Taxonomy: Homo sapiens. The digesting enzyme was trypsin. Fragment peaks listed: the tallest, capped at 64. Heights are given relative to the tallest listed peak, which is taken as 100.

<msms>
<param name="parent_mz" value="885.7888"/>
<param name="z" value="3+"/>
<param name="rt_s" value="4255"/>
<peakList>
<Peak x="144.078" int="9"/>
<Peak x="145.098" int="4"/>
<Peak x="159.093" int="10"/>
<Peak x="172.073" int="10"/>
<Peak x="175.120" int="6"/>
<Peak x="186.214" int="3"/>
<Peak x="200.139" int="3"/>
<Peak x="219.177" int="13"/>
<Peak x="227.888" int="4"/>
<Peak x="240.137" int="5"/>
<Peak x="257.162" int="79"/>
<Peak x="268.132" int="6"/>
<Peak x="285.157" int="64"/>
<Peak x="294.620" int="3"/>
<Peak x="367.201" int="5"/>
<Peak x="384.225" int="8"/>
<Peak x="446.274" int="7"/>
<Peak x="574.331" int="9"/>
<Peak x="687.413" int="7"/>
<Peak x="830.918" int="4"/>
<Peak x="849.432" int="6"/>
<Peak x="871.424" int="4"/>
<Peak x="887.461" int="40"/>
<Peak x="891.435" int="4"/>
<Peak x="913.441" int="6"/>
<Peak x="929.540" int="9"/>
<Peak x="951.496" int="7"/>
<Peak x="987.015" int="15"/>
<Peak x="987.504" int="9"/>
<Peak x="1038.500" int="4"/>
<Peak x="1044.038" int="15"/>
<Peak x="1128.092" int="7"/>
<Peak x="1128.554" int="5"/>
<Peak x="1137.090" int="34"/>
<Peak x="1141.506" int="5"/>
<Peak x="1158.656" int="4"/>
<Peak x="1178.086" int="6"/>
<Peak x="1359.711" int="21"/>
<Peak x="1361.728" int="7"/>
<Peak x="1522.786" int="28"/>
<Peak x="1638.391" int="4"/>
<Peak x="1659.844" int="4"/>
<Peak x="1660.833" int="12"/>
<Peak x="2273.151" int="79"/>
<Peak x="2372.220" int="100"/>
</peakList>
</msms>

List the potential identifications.
* (cam)-NLVWNAGALHYSDEVEIIQGLTR (prob. 85%)
* another sequence or form (prob. 15%)

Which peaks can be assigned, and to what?
144.078 → a(1)
159.093 → Imm-W
172.073 → b(1)
175.120 → y(1)
257.162 → a(2)
268.132 → b(2)-NH3
285.157 → b(2)
367.201 → b(3)-NH3
384.225 → b(3)
446.274 → y(4)
574.331 → y(5)
687.413 → y(6)
929.540 → y(8)
1359.711 → y(12)
1522.786 → y(13)
1659.844 → y(14)

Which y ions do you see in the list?
y1, y4, y5, y6, y8, y12, y13 and y14.

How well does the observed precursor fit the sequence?
Taking 885.7890 as the calculated m/z, the error equals -0.3 ppm.